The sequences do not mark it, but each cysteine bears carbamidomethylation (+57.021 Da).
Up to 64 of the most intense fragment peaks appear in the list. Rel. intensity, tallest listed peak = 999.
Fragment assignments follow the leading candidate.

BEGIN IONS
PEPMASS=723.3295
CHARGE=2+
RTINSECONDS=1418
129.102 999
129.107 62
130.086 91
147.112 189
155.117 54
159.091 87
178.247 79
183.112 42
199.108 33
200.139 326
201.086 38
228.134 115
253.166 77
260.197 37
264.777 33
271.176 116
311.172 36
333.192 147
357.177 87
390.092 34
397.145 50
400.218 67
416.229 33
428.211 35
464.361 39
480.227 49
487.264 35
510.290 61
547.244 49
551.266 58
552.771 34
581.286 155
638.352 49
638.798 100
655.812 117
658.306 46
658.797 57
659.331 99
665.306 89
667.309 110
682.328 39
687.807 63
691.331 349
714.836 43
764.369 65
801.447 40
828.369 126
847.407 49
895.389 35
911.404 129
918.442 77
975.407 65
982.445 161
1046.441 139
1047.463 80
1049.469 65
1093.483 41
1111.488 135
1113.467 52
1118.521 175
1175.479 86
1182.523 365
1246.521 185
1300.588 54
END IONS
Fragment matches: 147.112 (y1); 333.192 (y2); 480.227 (y3); 551.266 (y4); 665.306 (y5); 828.369 (y6); 975.407 (y7); 1046.441 (y8); 1175.479 (y9); 1246.521 (y10); 687.807 (y11++); 200.139 (b2); 271.176 (b3); 400.218 (b4); 895.389 (b8); 1113.467 (b10); 129.102 (y1-H2O); 130.086 (y1-NH3); 416.229 (y3-CH4SO); 487.264 (y4-CH4SO); 764.369 (y6-CH4SO); 911.404 (y7-CH4SO); 982.445 (y8-CH4SO); 1111.488 (y9-CH4SO); 1182.523 (y10-CH4SO); 655.812 (y11-CH4SO++); 183.112 (b2-NH3); 253.166 (b3-H2O); 1049.469 (b10-CH4SO); 691.331 (p-CH4SO++); 159.091 (Imm-W)
Best match: AKAEAM[+15.9949]YNAM[+15.9949]WK (almost certain, 99%)
Modified residues: oxidation on M6 and oxidation on M10; Elemental formula: C63H96N16O19S2; Explained intensity: 68%; Bond coverage: 11 of 11; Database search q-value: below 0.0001; Residues the ladder does not order: none

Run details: Sample from Prevotella intermedia ATCC 25611 = DSM 20706. Experimental condition: strain: ATCC 25611. Peptides were produced with trypsin as the protease. Instrument of acquisition: Orbitrap Fusion Lumos.